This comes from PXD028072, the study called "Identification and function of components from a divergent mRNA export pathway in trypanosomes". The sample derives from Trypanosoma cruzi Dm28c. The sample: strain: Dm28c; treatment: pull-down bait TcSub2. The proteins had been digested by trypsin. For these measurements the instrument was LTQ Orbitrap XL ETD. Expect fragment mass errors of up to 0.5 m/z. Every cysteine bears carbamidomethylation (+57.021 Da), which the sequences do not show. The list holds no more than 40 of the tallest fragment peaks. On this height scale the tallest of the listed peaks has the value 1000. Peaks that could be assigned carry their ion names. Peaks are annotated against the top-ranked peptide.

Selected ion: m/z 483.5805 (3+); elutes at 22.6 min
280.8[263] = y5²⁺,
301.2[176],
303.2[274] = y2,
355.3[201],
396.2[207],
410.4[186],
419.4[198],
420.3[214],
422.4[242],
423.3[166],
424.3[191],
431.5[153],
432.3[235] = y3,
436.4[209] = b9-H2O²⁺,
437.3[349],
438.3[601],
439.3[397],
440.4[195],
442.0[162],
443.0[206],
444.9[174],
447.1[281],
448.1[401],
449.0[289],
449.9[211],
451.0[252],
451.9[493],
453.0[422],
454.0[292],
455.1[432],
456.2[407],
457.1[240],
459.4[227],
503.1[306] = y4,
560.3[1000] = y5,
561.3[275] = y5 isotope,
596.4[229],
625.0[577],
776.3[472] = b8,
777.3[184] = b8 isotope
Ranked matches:
  RMETSGGGLGAEKR (fairly high)
Formula: C57H101N21O21S
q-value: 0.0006
Protein match: Nuclear segregation protein (TCDM_00418, V5BS50)
Measured neutral mass: 1447.720 Da
Residues whose order the peaks leave open: R1-G8, K13-R14